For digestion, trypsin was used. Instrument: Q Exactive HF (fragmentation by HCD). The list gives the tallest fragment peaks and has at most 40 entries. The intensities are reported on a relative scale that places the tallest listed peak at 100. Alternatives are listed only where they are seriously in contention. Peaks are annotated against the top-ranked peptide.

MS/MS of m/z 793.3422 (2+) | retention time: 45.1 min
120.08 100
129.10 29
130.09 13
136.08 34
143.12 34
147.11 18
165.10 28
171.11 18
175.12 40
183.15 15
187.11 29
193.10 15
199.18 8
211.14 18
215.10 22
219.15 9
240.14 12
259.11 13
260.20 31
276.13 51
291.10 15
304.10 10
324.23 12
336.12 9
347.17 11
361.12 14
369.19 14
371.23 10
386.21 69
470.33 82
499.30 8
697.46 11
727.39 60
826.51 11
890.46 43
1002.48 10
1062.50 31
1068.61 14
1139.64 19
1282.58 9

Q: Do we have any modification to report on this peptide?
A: No, none to report.

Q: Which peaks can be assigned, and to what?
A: 136.08 [immonium Y] | 175.12 [y1+] | 304.10 [b3+] | 336.12 [int YGD] | 361.12 [b4+] | 369.19 [y3-NH3+] | 386.21 [y3+] | 499.30 [y4+] | 727.39 [y6+] | 890.46 [y7+] | 1062.50 [y9+] | 1282.58 [y11+]

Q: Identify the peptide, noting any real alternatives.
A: {"DGMGYGDYPMLPNR": "99%"}

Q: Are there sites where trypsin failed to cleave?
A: Zero.

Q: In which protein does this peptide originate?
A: NADH dehydrogenase [ubiquinone] 1 beta subcomplex subunit 8, mitochondrial (Ndufb8, Q9D6J5), residues 68 to 81 (not unique: other genes encoding it, 1).

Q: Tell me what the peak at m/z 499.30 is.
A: The ion y4+ accounts for m/z 499.30: the last 4 residues (LPNR), charge 1+.

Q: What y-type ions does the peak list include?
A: y1, y3, y4, y6, y7, y9 and y11.